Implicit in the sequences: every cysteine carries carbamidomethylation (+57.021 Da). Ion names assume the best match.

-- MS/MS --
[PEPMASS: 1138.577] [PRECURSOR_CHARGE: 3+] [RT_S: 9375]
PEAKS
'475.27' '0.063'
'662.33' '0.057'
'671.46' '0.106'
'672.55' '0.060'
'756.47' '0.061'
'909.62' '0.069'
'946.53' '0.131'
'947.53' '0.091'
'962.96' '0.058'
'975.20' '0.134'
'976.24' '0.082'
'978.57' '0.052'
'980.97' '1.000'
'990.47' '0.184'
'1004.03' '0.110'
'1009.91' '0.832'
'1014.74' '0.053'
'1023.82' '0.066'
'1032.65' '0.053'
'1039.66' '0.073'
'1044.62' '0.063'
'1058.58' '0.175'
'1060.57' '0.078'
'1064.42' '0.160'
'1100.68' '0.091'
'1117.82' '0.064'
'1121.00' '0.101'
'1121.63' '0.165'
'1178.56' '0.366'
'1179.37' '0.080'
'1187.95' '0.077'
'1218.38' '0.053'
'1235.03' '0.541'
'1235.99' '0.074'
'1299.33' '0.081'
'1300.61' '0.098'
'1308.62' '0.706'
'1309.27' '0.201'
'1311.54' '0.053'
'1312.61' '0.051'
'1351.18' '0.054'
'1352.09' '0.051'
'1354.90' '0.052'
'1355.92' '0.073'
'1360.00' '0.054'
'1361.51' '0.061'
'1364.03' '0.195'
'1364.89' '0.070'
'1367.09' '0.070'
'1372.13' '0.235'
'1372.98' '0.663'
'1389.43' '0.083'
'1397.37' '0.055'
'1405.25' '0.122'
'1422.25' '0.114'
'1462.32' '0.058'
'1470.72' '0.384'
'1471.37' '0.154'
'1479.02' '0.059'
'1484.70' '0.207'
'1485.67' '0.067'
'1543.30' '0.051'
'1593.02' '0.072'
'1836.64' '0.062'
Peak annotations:
- 756.47: y14^2
- 1121.00: y20^2
- 1178.56: y21^2 +N
- 1235.03: y22^2 +I
- 1308.62: y23^2 +F
- 1372.13: y24^2 +Q
- 1470.72: y26^2 +PV
- 980.97: y26^3
- 475.27: b4
- 671.46: b6 +PV
- 946.53: b8 +QF
- 1361.51: b12
- 1351.18: b23^2
- 1299.33: y23-H2O^2
- 1009.91: b17^2 or y27^3
- 672.55: b6 isotope
- 947.53: b8 isotope
Best candidate: (-17.03)-QLYSPVQFINSTEWLIDQGVDHFIEIGPGK (90%)
Elemental formula: C159H233N37O47
Cleavages seen: 9 of 29
Precursor neutral mass: 3412.709 Da
Stretches of unproven order: Q1-S4, P5-V6, S11-T12, E13-I16, D17-F23, I24-K30

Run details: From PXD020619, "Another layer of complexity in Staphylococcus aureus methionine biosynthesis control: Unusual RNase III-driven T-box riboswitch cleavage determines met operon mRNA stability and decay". Sample origin: Staphylococcus aureus subsp. aureus str. Newman. Proteins were proteolysed with trypsin. Fragmented using CID. Fragment masses are of low resolution, good to about 0.5 m/z.